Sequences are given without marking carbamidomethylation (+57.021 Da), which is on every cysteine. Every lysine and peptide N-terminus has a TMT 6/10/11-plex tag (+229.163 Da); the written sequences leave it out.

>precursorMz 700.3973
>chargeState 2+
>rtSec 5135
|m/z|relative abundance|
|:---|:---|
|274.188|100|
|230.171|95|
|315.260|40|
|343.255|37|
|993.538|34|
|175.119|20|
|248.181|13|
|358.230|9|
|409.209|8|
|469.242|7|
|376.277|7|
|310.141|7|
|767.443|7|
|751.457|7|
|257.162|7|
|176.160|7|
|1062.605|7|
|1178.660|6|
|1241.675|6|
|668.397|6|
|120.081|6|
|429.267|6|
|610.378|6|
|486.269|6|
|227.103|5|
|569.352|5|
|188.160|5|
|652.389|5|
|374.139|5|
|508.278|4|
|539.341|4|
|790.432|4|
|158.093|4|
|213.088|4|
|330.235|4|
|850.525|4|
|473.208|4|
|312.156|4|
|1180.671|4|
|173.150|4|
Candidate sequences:
1) IPEM[+15.9949]VVPDVR - very strong, 99%
PTMs: oxidation on M4
Theoretical neutral mass: 1398.7744 Da
Precursor error: +4.0 ppm
Share of listed intensity explained: 79%
Backbone bonds with an ion: 5 of 9
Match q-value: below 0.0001
Source protein: Periaxin (Prx, O55103)
Precursor neutral mass: 1398.780 Da
Order not fixed by the main ion series: P2-E3, M4-V6, P7-D8
Peak annotations:
158.093: y1-NH3+
175.119: y1+
213.088: internal-PD
227.103: internal-PE
230.171: intact tag
257.162: y2-NH3+
274.188: y2+
312.156: internal-VPD
315.260: a1+
343.255: b1+
374.139: internal-PEM[+15.9949]
469.242: y4-NH3+
473.208: internal-PEM[+15.9949]V
486.269: y4+
569.352: b3+
652.389: b4-CH4SO+
668.397: precursor-CH4SO++
751.457: b5-CH4SO+
767.443: y7-CH4SO+
850.525: b6-CH4SO+
993.538: y9-CH4SO+
1062.605: b8-CH4SO+

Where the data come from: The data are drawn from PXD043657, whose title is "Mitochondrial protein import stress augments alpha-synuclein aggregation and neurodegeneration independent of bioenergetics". Organism(s): Mus musculus. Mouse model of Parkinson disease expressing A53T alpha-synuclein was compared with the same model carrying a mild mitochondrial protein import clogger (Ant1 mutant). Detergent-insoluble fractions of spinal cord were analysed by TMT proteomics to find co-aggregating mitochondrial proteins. Protease used: trypsin. Data acquired on Orbitrap Fusion Lumos.